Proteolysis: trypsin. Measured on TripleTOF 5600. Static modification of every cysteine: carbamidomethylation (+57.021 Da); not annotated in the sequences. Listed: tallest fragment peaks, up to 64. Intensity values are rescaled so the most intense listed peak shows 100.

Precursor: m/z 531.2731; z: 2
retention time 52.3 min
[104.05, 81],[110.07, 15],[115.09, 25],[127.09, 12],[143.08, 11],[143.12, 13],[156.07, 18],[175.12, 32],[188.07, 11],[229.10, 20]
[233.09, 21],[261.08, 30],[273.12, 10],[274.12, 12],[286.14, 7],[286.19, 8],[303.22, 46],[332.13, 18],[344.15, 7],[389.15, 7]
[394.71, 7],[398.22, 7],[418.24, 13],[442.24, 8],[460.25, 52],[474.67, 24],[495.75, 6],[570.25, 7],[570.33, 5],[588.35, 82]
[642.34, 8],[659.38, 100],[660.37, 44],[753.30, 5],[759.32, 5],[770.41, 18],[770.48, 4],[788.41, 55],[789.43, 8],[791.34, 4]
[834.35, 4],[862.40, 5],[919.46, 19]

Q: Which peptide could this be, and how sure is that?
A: AAMEAGIDRK (0.99)

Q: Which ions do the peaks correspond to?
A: 303.22 y2, 418.24 y3, 588.35 y5, 659.38 y6, 788.41 y7, 394.71 y7(2+), 919.46 y8, 460.25 y8(2+), 495.75 y9(2+), 143.08 b2, 274.12 b3, 759.32 b8, 286.19 y2-17, 570.33 y5-18, 770.41 y7-18, 115.09 a2, 286.14 GID internal, 442.24 GIDR internal, 104.05 immonium M

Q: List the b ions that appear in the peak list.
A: b2, b3 and b8.

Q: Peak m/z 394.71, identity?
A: m/z: 394.71 | Ion: y7(2+) | Description: the last 7 residues (EAGIDRK), charge 2+

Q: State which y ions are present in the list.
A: y2, y3, y5, y6, y7, y8 and y9.

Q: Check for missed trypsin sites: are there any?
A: After R9; 1 in total.